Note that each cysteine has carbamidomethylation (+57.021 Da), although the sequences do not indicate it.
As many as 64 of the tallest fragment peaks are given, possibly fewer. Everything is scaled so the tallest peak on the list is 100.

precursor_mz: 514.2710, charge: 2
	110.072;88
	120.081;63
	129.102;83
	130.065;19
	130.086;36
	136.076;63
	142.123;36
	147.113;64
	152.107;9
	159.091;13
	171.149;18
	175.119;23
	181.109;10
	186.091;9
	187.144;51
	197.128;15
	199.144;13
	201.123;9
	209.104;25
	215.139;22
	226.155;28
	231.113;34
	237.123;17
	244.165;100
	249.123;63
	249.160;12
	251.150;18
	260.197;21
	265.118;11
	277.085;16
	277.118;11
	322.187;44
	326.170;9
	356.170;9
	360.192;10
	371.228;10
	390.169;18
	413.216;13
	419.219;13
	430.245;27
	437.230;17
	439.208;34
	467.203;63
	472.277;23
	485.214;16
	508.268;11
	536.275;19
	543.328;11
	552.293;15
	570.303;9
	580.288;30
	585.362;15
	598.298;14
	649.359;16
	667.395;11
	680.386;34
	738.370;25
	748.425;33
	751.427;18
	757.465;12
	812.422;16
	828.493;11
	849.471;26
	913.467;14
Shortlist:
  EFAHLWPK [very high]
Chemical formula: C51H70N12O11
Explained intensity: 56%
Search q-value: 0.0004
Measured neutral mass: 1026.527 Da
Matched peaks: 110.072 is immonium H, 120.081 is immonium F, 129.102 is y1-H2O+, 130.086 is y1-NH3+, 147.113 is y1+, 159.091 is immonium W, 181.109 is int AH-CO, 209.104 is int AH, 226.155 is y2-H2O+, 244.165 is y2+, 249.123 is a2+, 251.150 is int HL, 277.118 is b2+, 322.187 is int AHL, 356.170 is int FAH, 413.216 is y3-NH3+, 430.245 is y3+, 437.230 is int HLW, 467.203 is b4-H2O+, 485.214 is b4+, 508.268 is int AHLW, 543.328 is y4+, 570.303 is a5+, 580.288 is b5-H2O+, 598.298 is b5+, 680.386 is y5+, 751.427 is y6+

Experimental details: The study's record names Spodoptera frugiperda and Trichoplusia ni. Experimental condition: strain: Sf21; material: cells; extract: tryptic peptides, high pH reversed-phase prefractionated; method: MaxQuant Andromeda peak list, HCD FTMS. Digestion protease: trypsin. Processing: isotope clusters collapsed and converted to charge 1; other peaks left as measured.